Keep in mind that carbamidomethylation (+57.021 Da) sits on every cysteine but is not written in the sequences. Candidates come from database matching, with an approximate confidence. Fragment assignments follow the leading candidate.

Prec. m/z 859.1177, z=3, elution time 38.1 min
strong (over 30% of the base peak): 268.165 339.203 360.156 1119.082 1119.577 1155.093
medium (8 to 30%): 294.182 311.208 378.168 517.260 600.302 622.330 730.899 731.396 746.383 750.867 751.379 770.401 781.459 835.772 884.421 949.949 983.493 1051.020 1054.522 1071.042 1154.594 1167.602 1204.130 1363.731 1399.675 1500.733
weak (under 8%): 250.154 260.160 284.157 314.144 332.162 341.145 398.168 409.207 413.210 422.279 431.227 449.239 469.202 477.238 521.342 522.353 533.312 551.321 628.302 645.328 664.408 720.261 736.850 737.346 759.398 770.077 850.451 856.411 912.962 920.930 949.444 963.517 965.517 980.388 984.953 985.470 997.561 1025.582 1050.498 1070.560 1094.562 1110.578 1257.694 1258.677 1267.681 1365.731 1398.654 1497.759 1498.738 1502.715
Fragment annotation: nothing assigned
Proposed peptides: unidentified
Neutral mass: 2574.331 Da

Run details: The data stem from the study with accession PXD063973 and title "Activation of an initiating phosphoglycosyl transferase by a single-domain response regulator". Taxonomy: Myxococcus xanthus DK 1622. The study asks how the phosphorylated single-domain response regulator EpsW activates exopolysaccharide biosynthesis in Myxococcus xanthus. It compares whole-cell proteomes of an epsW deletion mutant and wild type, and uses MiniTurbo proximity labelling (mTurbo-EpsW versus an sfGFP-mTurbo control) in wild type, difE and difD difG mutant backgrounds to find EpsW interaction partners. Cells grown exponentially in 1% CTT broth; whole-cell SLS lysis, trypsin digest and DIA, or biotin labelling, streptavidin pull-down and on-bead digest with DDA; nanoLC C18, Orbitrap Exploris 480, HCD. Sample details: strain: DK1622 background; material: cells. Enzymatic digestion was performed using trypsin. Data were collected with HCD fragmentation on Orbitrap Exploris 480.